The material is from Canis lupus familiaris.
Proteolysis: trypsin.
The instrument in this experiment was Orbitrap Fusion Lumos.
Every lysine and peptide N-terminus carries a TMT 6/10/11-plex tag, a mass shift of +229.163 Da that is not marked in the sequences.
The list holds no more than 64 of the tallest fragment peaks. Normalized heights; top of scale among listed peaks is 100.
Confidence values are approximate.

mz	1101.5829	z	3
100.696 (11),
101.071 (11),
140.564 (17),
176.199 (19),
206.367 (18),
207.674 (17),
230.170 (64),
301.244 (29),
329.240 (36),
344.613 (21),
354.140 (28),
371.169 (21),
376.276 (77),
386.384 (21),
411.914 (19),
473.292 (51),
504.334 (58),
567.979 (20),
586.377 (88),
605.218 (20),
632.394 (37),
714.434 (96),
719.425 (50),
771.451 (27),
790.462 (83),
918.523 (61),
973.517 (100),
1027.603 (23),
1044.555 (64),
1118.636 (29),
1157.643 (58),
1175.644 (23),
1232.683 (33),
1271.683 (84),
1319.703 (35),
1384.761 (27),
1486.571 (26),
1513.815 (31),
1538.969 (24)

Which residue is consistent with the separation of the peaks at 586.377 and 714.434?
The residue matching the gap of 128.057 is glutamine (Q), residue mass 128.059.

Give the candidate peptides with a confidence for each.
VSGLQGSDALNIQQNQTSGGSLQASQQK - high

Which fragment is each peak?
101.07  Q immonium
230.17  tag ion
301.24  a1
329.24  b1
371.17  internal QQN
376.28  y1
473.29  b3
504.33  y2
586.38  b4
632.39  y3
714.43  b5
719.43  y4
771.45  b6
790.46  y5
918.52  y6
973.52  b8
1044.56  b9
1118.64  y8
1157.64  b10
1232.68  y10
1271.68  b11
1319.70  y11
1384.76  b12

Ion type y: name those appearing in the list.
y1, y2, y3, y4, y5, y6, y8, y10 and y11.

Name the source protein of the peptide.
Sp1 transcription factor (SP1, A0A8C0PDR8), residues 359 to 386.